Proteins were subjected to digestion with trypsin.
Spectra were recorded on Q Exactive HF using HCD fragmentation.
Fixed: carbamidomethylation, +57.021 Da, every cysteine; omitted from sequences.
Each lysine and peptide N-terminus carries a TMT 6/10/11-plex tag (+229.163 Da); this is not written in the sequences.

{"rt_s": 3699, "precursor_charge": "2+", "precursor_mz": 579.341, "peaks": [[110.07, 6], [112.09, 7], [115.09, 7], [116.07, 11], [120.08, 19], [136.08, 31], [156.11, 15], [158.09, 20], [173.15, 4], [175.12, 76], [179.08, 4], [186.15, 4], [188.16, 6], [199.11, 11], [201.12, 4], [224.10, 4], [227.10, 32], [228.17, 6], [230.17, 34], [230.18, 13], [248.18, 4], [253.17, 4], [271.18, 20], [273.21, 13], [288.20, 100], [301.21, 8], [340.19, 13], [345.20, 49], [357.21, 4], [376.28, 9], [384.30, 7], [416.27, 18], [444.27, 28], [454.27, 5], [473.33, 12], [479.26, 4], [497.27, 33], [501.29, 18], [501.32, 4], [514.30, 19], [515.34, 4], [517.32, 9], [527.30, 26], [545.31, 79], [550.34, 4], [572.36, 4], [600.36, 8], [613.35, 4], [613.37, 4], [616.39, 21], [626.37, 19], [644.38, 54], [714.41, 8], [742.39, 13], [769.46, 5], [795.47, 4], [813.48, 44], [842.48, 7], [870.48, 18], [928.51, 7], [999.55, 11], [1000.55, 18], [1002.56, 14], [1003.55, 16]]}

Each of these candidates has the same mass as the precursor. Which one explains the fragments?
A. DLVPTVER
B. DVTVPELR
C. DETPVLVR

Candidate B: DVTVPELR.

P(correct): 0.99
Marked peaks:
imm R-NH3	112.09
y1-NH3	158.09
y1	175.12
internal PE-CO	199.11
internal VT	201.12
internal PE	227.10
whole tag	230.17
y2-NH3	271.18
y2	288.20
internal PEL	340.19
b1	345.20
a2	416.27
b2	444.27
y4-NH3	497.27
y4	514.30
a3	517.32
b3-H2O	527.30
b3	545.31
y5	613.37
a4	616.39
b4-H2O	626.37
b4	644.38
y6	714.41
y7-H2O	795.47
y7	813.48
a6	842.48
b6	870.48